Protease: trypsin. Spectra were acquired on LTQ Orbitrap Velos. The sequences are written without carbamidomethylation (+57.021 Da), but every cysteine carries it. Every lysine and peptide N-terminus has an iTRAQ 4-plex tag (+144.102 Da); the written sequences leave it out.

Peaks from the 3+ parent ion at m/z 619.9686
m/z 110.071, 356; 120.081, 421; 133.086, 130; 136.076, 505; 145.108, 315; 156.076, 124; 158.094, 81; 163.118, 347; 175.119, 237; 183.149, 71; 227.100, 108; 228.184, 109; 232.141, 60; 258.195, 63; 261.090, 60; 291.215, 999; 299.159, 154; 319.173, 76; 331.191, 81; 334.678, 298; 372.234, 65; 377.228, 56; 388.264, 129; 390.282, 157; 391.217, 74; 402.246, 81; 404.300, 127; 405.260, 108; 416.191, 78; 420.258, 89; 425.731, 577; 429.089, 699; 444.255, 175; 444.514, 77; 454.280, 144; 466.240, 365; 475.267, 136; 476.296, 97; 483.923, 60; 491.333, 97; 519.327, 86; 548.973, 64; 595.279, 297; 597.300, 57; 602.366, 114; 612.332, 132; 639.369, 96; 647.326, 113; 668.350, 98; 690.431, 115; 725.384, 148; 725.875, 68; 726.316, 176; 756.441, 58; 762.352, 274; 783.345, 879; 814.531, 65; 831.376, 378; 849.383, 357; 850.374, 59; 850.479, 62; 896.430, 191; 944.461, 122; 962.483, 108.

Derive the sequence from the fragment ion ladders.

Precursor m/z 619.9686, charge 3+, neutral mass 1856.884 Da.

Stepping through the y ions from the C-terminus, beginning from water plus a proton (19.018):
y1 175.119: +156.101 = R
y2 232.141: +57.022 = G
y3 319.173: +87.032 = S
y4 466.240: +147.067 = F
y5 595.279: +129.039 = E
y6 726.316: +131.037 = M
y7 783.345: +57.029 = G
y8 896.430: +113.085 = L/I
Gap from the last y ion to MH+: 961.46 = an unassigned stretch

In the b series, reading runs from the N-terminus and begins at a proton (1.007):
b1 331.191: +330.184 = W with the terminal +144.10
b? 647.326: +316.135 = a gap that may be C(+57.02) + R (this step gives no order)
b? 762.352: +115.026 = D
b? 849.383: +87.031 = S

b 849.383 plus y 896.430 differs from the neutral mass plus two protons by 113.09 = L/I

Putting the steps together: W[gap 316.135]DSLLGMEFSGR. This is not a full sequence. Leu and Ile weigh the same, so both are written L.

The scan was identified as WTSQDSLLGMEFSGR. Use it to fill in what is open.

316.135: TSQ, 316.138 by calculation
Peptide mass: 1856.885 Da (calculated).

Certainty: very strong
Peak identities:
175.12 y(1) +R
232.14 y(2) +G
319.17 y(3) +S
466.24 y(4) +F
595.28 y(5) +E
726.32 y(6) +M
783.35 y(7) +G
896.43 y(8) +L
331.19 b(1) +W
647.33 b(4) +TSQ
762.35 b(5) +D
849.38 b(6) +S
158.09 y(1)-NH3
831.38 b(6)-H2O
944.46 b(7)-H2O
120.08 immonium F
145.11 whole tag
850.37 b(6) iso1